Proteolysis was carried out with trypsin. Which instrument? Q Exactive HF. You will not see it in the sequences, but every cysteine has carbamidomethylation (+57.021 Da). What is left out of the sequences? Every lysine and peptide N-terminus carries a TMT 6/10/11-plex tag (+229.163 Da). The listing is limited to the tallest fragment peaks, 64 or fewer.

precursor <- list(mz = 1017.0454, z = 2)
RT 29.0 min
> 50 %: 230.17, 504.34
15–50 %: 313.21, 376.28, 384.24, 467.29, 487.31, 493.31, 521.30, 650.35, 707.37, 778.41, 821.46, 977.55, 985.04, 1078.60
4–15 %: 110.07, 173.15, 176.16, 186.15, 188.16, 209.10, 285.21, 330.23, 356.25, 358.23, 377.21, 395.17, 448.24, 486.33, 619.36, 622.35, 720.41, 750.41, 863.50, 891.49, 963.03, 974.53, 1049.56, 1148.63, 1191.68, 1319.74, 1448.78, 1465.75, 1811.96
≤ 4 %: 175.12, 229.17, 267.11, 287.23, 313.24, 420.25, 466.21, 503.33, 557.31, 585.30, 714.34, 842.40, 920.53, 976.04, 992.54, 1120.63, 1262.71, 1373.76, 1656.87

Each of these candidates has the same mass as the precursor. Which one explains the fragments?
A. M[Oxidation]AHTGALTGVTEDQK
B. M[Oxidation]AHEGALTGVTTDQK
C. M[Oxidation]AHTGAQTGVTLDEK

Answer: B, M[Oxidation]AHEGALTGVTTDQK.

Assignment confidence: secure, 99%
Interpreted peaks: 110.07 (immonium H); 230.17 (whole tag); 376.28 (y1); 377.21 (b1); 384.24 (b2-CH4SO); 395.17 (internal AHEG); 420.25 (a2); 448.24 (b2); 486.33 (y2-H2O); 487.31 (y2-NH3); 504.34 (y2); 521.30 (b3-CH4SO); 557.31 (a3); 585.30 (b3); 619.36 (y3); 650.35 (b4-CH4SO); 707.37 (b5-CH4SO); 714.34 (b4); 720.41 (y4); 778.41 (b6-CH4SO); 821.46 (y5); 842.40 (b6); 891.49 (b7-CH4SO); 920.53 (y6); 977.55 (y7); 985.04 (prec-CH4SO(2+)); 992.54 (b8-CH4SO); 1049.56 (b9-CH4SO); 1078.60 (y8); 1148.63 (b10-CH4SO); 1191.68 (y9); 1262.71 (y10); 1319.74 (y11); 1448.78 (y12); 1465.75 (b13-CH4SO); 1656.87 (y14)